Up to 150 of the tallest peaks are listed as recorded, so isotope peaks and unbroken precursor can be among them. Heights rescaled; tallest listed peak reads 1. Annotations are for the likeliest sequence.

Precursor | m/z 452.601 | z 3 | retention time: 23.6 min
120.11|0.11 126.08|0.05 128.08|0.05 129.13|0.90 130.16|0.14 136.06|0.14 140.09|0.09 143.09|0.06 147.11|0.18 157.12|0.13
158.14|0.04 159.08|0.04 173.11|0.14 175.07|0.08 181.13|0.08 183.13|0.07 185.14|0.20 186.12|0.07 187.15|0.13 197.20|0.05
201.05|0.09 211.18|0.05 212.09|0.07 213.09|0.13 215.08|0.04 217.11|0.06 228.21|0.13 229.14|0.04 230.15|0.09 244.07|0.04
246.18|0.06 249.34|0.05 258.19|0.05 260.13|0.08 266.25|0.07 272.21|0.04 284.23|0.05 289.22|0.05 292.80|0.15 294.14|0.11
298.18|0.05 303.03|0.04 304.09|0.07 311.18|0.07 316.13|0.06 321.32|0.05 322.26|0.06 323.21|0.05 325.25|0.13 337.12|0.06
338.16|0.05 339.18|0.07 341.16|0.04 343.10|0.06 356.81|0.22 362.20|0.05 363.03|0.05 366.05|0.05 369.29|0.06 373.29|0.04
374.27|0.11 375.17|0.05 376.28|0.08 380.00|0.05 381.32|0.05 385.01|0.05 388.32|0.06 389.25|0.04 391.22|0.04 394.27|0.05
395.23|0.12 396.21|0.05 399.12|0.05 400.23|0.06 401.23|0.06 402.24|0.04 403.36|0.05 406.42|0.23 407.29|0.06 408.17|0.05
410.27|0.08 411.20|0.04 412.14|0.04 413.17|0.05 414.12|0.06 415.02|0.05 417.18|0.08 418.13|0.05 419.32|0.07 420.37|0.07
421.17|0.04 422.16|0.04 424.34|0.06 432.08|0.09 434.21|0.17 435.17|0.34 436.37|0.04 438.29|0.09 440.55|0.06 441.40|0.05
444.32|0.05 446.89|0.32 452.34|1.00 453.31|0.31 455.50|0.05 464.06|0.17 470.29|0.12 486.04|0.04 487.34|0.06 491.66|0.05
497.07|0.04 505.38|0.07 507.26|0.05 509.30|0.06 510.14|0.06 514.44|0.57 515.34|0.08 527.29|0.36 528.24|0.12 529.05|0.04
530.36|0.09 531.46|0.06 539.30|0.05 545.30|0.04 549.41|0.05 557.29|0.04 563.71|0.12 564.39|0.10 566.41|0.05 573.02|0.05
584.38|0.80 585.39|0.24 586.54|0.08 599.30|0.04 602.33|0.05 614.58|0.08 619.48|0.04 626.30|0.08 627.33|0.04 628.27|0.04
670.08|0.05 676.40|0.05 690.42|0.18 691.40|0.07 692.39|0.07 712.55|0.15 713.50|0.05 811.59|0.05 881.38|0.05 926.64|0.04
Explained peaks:
147.11: y1 +K
260.13: y2 +L
374.27: y3 +N
487.34: y4 +L
584.38: y5 +P
292.80: y5++
712.55: y6 +K
356.81: y6++
811.59: y7 +V
406.42: y7++
926.64: y8 +D
464.06: y8++
514.44: y9++ +T
563.71: y10++ +V
614.58: y11++ +T
410.27: y11+++
230.15: b2 +QT
545.30: b5 +VTD
435.17: b8++ +VKP
129.13: y1-H2O
470.29: y4-NH3
213.09: b2-NH3
527.29: b5-H2O
446.89: precursor-H2O+++
585.39: y5 isotope
713.50: y6 isotope
Candidates, best first:
- QTVTDVKPLNLK	99%
PTMs: none; Molecular formula: C60H106N16O19; Calculated monoisotopic mass: 1354.7820 Da; Matched intensity: 38%; Bonds covered: 11 of 11; Measured neutral mass: 1354.781 Da; Specificity: one end was not made by the enzyme

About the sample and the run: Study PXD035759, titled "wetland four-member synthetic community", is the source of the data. Experimental condition: organism: Ruminiclostridium cellulolyticum + Desulfovibrio vulgaris + Methanospirillum hungatei + Methanosaeta concilii; strain: H10 + Hildenborough + JF-1 + GP6; material: cells (quad-culture cell pellet); medium: modified VM medium with 10 g/L cellulose. Proteins were digested with trypsin. The instrument was LTQ Orbitrap Elite, and the fragmentation method was HCD. Low-resolution MS/MS; allow 0.5 m/z on fragment masses.